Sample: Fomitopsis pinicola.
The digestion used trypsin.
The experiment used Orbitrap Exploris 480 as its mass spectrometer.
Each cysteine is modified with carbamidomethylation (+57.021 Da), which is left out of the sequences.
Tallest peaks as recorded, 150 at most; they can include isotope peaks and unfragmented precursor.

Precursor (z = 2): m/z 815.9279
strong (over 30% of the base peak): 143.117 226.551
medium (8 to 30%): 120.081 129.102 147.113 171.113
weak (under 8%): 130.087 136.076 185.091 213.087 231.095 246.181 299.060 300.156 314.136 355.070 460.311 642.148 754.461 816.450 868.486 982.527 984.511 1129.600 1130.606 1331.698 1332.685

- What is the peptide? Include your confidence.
  GIETTFNNFFTLVK (99%)

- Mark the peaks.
  120.081: immonium F
129.102: y1-H2O+
130.087: y1-NH3+
143.117: a2+
147.113: y1+
171.113: b2+
246.181: y2+
300.156: b3+
460.311: y4+
754.461: y6+
868.486: y7+
982.527: y8+
1129.600: y9+
1130.606: y9+ isotope
1331.698: y11+

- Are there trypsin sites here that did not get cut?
  Missed sites: 0.

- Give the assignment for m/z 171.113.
  It is b2+ at m/z 171.113: the first 2 residues (GI), charge 1+.